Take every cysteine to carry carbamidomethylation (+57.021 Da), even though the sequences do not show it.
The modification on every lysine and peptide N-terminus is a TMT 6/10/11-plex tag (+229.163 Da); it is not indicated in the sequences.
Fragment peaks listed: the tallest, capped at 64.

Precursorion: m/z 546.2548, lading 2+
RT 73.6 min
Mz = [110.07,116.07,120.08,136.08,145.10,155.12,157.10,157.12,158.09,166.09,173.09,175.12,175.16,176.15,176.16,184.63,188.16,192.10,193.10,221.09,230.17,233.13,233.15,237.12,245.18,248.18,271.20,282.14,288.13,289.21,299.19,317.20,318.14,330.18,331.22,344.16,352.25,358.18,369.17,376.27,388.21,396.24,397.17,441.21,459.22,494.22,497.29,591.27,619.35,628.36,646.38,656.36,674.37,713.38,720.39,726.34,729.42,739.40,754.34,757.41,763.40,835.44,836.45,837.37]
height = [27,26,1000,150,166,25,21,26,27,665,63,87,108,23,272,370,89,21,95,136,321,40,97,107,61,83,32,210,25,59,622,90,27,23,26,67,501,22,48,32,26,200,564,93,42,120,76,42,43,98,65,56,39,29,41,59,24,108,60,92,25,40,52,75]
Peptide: S[+79.9663]PPYTAF
Match confidence: 99%
Alternative assignments: -
Molecular formula: C46[13C]4H72N8[15N]O16P; Monoisotopic mass: 1090.4939 Da; Precursor error: +1.0 ppm; Explained intensity: 46%; Protein match: Eukaryotic translation initiation factor 4B (EIF4B, P23588); Taxon: Homo sapiens; Order taken from the database: none
Annotated peaks:
Imm-F 120.08
y1 166.09
b1 397.17
cleaved tag 230.17
b2-H3PO4 396.24
Imm-Y 136.08
b2 494.22
y2 237.12
b5-H3PO4 757.41
b5-H2O 837.37
b4 754.34
a4 726.34
b4-H3PO4 656.36
a1 369.17
b3 591.27
internal PPYT 459.22
internal PPY 358.18

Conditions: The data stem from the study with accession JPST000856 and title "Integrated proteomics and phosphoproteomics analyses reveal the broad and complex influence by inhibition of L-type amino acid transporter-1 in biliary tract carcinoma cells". Taxonomy: Homo sapiens. Experimental condition: strain: KKU-100; material: biliary tract cancer cells; extract: IMAC phosphopeptide enrichment. The enzyme used for digestion was trypsin. Mass spectrometer: Q Exactive.